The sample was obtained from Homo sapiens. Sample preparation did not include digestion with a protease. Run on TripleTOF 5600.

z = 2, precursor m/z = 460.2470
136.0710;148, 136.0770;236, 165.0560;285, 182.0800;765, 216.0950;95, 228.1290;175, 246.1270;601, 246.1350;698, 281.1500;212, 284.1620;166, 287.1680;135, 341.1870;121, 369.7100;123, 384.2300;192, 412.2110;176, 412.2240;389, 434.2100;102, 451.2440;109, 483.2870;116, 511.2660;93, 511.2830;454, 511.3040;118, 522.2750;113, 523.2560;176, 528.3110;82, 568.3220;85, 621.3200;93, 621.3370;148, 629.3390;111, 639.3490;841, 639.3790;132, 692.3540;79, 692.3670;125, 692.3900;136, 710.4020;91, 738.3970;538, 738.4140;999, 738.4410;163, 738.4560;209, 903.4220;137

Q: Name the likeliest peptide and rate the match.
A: VQPVSGAVY (confidence 98%)

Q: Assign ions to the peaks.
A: 738.41 b8, 639.35 b7, 182.08 y1, 511.28 b5, 412.22 internal-QPVS, 136.08 imm Y, 281.15 y2, 228.13 b2, 284.16 internal-PVS, 621.34 b7-H2O, 692.37 y7, 341.19 internal-PVSG, 483.29 a5, 451.24 p-H2O(2+), 216.10 internal-SGA, 568.32 b6

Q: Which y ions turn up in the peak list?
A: y1, y2 and y7.

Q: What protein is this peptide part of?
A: Nuclear pore complex protein Nup160 (NUP160, Q12769), residues 1143 to 1151.